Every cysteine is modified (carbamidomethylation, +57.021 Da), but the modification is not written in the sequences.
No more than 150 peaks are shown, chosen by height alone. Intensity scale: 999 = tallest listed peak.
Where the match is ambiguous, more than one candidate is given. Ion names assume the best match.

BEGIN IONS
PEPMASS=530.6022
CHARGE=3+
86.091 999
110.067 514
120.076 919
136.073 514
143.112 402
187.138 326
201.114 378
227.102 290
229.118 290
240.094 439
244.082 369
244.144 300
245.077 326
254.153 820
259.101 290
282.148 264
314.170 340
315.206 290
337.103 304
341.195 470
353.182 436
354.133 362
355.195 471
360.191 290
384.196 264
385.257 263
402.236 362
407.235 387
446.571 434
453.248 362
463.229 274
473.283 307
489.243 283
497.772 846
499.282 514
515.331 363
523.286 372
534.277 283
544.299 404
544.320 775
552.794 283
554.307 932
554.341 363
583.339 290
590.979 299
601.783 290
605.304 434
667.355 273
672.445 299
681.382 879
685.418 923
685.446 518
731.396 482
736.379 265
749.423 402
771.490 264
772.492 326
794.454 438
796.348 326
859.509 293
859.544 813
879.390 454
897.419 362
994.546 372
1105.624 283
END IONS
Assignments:
ion	m/z
b2	240.094
int(ELA)	314.170
y6²⁺	341.195
y8-H2O²⁺	453.248
y4	473.283
y9²⁺	497.772
y5	544.320
y10²⁺	554.307
y12-NH3²⁺	667.355
y6	681.382
y7	794.454
b7	796.348
y9	994.546
Best hit: (pyro)-QQNELAELHANLAR [0.99]
Modifications: cyclisation to pyroglutamate on the N-terminus
Molecular formula: C67H108N22O23
Calculated mass: 1588.7958 Da
Bonds covered: 7 of 13
Source protein: Nuclear mitotic apparatus protein 1 (NUMA1, Q14980)
Residues: 870-883
Protein's organism: Homo sapiens

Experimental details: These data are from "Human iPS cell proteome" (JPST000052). The sample is from Homo sapiens. Recorded for this sample: strain: 201B7 (induced pluripotent stem cell line); material: cells. Cleavage enzyme: trypsin. Acquisition instrument: TripleTOF 5600.